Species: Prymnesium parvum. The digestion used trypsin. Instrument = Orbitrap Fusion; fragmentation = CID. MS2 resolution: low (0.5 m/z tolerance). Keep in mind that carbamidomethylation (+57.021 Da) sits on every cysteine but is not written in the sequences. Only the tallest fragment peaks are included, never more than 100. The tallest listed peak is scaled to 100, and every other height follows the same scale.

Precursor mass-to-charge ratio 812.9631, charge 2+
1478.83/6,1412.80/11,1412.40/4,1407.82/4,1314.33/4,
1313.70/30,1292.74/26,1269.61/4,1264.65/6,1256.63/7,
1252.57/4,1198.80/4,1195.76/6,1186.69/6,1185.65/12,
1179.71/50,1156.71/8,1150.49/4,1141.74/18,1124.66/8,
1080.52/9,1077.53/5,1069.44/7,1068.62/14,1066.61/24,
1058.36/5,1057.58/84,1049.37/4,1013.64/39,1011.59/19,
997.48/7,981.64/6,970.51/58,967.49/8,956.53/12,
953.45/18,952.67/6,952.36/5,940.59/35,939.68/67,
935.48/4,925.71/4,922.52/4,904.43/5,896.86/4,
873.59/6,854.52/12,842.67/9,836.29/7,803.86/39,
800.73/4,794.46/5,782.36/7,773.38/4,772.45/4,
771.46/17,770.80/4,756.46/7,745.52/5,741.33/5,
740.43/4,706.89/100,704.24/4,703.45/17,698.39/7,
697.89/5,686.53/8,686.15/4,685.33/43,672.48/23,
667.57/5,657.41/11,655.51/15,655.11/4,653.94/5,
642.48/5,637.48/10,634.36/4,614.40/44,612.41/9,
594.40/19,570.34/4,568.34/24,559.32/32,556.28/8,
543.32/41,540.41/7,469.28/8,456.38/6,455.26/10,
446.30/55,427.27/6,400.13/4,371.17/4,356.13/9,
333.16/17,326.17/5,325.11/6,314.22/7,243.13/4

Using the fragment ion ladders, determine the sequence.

Precursor at m/z 812.9631 and 2+, hence neutral mass 1623.912 Da.

y series | from C-terminus | start H2O + H+ (19.018):
y ion 333.16: +314.14 = a gap that could be K/Q + W
y ion 446.30: +113.14 = L/I
y ion 559.32: +113.02 = L/I
y ion 672.48: +113.16 = L/I
y ion 771.46: +98.98 = V
y ion 956.53: +185.07 = a gap that could be A + N, or G + K/Q
y ion 1013.64: +57.11 = G
y ion 1141.74: +128.10 = K/Q
y ion 1256.63: +114.89 = D
y ion 1313.70: +57.07 = G
y ion 1412.80: +99.10 = V
What remains between the final y ion and the whole peptide (MH+)? 212.12 = a gap that could be D + P, or L/I + V

The b-ion series, read from the N-terminus, with a start of 1.007 (one proton):
b ion 612.41: +611.40 = an unresolved gap
b ion 854.52: +242.11 = a gap that could be E + L/I, or K/Q + N
b ion 953.45: +98.93 = V
b ion 1066.61: +113.16 = L/I
b ion 1179.71: +113.10 = L/I
b ion 1292.74: +113.03 = L/I
b ion 1407.82: +115.08 = D
b ion 1478.83: +71.01 = A
MH+ less water exceeds the last b ion by 128.08, corresponding to K/Q

So far the sequence reads {212.12}VGD(K/Q)G{185.07}VLLLDA(K/Q), with masses in place of the unread parts. L is written for L/I.

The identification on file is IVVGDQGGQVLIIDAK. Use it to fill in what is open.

Gap 212.12 -> IV (212.152)
Gap 185.07 -> GQ (185.080)
Calculated mass 1623.920 Da; observed 1623.912 Da.

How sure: very high
Fragment assignments: [(333.16, "y3"), (446.30, "y4"), (559.32, "y5"), (594.40, "b6-H2O"), (612.41, "b6"), (657.41, "y13++"), (672.48, "y6"), (706.89, "y14++"), (756.46, "y15++"), (771.46, "y7"), (772.45, "y7 13C"), (803.86, "p-H2O++"), (854.52, "b9"), (935.48, "b10-H2O"), (953.45, "b10"), (956.53, "y9"), (1013.64, "y10"), (1066.61, "b11"), (1124.66, "y11-NH3"), (1141.74, "y11"), (1179.71, "b12"), (1256.63, "y12"), (1292.74, "b13"), (1313.70, "y13"), (1407.82, "b14"), (1412.80, "y14"), (1478.83, "b15")]